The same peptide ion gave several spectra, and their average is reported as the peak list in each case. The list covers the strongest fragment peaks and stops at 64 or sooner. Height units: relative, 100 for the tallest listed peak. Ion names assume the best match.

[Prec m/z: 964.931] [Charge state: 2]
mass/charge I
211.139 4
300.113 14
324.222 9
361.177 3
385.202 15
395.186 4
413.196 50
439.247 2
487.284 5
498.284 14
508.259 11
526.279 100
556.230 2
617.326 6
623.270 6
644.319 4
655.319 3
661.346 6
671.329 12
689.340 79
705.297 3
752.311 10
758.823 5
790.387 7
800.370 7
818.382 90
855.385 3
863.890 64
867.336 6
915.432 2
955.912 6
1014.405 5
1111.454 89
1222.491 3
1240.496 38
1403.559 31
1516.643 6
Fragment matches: 211.139 [PL internal], 300.113 [b3], 324.222 [PLL internal], 361.177 [y3], 385.202 [a4], 395.186 [b4-H2O], 413.196 [b4], 439.247 [DPLL internal], 487.284 [PLLY internal], 498.284 [a5], 526.279 [b5], 556.230 [y9++], 623.270 [y5], 661.346 [a6], 671.329 [b6-H2O], 689.340 [b6], 752.311 [y6], 758.823 [y12++], 790.387 [a7], 800.370 [b7-H2O], 818.382 [b7], 855.385 [y14-NH3++], 863.890 [y14++], 867.336 [y7], 915.432 [b8], 955.912 [prec-H2O++], 1014.405 [y8], 1111.454 [y9], 1222.491 [y10-H2O], 1240.496 [y10], 1403.559 [y11], 1516.643 [y12]
Top candidate: SDPLLYEPFDEDFEGR (0.99)
PTMs: none | Order not fixed by the main ion series: S1-D2, D12-F13, E14-R16

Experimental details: Sample from Zea mays. Dissociation method: CID.